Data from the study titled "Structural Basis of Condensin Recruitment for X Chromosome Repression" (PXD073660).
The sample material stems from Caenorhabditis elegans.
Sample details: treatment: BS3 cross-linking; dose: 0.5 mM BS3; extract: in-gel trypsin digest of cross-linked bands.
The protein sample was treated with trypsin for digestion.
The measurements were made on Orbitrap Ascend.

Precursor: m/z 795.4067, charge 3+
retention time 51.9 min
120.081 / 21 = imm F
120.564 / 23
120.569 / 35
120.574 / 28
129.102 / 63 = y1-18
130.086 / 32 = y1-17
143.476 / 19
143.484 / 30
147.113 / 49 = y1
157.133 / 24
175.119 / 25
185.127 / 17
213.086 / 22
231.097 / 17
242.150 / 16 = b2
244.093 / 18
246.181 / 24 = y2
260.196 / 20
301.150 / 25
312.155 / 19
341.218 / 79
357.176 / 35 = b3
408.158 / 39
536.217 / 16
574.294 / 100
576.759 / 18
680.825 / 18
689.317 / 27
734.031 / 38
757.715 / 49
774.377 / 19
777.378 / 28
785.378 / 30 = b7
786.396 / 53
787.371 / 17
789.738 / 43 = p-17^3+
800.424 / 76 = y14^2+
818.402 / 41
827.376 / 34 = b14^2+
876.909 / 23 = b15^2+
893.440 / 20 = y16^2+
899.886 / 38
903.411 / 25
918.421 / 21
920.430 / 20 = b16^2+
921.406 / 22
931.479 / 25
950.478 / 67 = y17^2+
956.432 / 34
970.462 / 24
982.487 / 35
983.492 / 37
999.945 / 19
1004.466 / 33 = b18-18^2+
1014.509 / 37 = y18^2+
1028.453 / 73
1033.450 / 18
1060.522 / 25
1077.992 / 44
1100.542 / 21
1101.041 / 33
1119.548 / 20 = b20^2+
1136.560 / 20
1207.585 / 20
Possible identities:
* [Carbamidomethyl]-IADKNADDRFFTSDVSVSLVK (uncertain)
* IAD[Carbamidomethyl]KNADDRFFTSDVSVSLVK (outside chance)
* IADK[Carbamidomethyl]NADDRFFTSDVSVSLVK (outside chance)
Observed mass: 2383.198 Da